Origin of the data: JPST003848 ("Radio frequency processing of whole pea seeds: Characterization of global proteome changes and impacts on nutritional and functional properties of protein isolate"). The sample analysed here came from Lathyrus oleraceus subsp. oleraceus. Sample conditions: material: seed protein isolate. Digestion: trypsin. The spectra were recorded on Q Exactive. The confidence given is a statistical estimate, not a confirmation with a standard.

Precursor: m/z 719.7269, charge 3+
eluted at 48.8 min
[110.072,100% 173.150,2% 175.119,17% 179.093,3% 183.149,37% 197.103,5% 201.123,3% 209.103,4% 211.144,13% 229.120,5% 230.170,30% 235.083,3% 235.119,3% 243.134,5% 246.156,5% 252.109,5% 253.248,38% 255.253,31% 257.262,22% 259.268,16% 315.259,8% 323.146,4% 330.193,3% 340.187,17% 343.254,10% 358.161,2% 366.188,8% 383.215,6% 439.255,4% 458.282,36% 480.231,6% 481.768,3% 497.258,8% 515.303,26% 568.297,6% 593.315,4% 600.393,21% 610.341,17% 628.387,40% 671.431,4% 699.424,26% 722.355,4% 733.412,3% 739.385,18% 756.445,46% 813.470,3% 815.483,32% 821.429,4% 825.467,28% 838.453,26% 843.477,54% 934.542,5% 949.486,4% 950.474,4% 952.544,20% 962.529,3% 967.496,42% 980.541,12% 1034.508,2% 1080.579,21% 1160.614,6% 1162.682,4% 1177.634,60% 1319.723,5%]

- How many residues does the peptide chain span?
  18 residues in total.

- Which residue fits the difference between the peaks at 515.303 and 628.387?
  Taking the difference yields 113.084, in agreement with leucine or isoleucine (L/I), residue mass 113.084.

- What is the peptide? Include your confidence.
  (tmt)-LDGLAGSHPIEVEINHAR
Conf.: 99%

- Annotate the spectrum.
  110.072 is immonium H, 175.119 is y1, 183.149 is int(PI-CO), 201.123 is int(EV-CO), 209.103 is int(HA), 211.144 is int(PI), 229.120 is int(EV), 230.170 is whole tag, 235.119 is int(HP), 243.134 is int(IE), 246.156 is y2, 252.109 is int(NH), 315.259 is a1, 323.146 is int(NHA), 340.187 is int(PIE), 343.254 is b1, 358.161 is int(EVE), 366.188 is y3-NH3, 383.215 is y3, 439.255 is int(PIEV), 458.282 is b2, 480.231 is y4-NH3, 481.768 is b8-H2O^2+, 497.258 is y4, 515.303 is b3, 568.297 is int(PIEVE), 593.315 is y5-NH3, 600.393 is a4, 610.341 is y5, 628.387 is b4, 671.431 is a5, 699.424 is b5, 722.355 is y6-NH3, 739.385 is y6, 756.445 is b6, 815.483 is a7, 821.429 is y7-NH3, 825.467 is b7-H2O, 838.453 is y7, 843.477 is b7, 949.486 is y8-H2O, 950.474 is y8-NH3, 952.544 is a8, 962.529 is b8-H2O, 967.496 is y8, 980.541 is b8, 1080.579 is y9, 1160.614 is y10-NH3, 1177.634 is y10, 1319.723 is b11

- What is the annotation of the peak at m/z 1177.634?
  The peak at m/z 1177.634 is y10: the last 10 residues (PIEVEINHAR), charge 1+.

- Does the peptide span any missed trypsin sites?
  No missed sites.

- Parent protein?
  Aminopeptidase (KIW84_051242, A0A9D4WJM1, Pisum sativum), residues 416 to 433.

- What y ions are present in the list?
  y1, y2, y3, y4, y5, y6, y7, y8, y9 and y10.